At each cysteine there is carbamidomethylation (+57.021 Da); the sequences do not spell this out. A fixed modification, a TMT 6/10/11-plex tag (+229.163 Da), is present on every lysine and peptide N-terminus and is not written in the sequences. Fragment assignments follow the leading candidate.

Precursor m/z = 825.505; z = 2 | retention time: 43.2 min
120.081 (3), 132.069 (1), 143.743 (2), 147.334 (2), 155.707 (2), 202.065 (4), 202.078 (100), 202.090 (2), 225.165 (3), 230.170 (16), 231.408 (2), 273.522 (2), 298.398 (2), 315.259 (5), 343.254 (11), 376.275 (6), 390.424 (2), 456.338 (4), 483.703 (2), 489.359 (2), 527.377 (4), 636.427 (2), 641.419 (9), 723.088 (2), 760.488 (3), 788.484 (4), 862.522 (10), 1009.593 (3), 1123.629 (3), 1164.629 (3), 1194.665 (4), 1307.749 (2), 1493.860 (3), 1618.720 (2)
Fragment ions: y1+ (376.275); y2+ (489.359); y3+ (636.427); y5+ (862.522); y6+ (1009.593); y7+ (1123.629); y8+ (1194.665); y9+ (1307.749); b1+ (343.254); b2+ (456.338); b3+ (527.377); b4+ (641.419); b5+ (788.484); a1+ (315.259); a5+ (760.488); imm F (120.081); tag ion (230.170)
Rank 1: ILANFPEFLK - 99%
Chemical formula: C75[13C]8H130N14[15N]2O18
Monoisotopic mass: 1648.9958 Da
Intensity explained: 41%
Cleavages seen: 8 of 9

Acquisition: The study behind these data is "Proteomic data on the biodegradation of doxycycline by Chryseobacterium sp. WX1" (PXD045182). Species: Chryseobacterium sp. P567. Recorded for this sample: strain: WX1; material: cells; time: 24 h; medium: doxycycline degradation medium. Cleavage enzyme: trypsin. Precursors were fragmented using HCD; instrument: Orbitrap Exploris 480.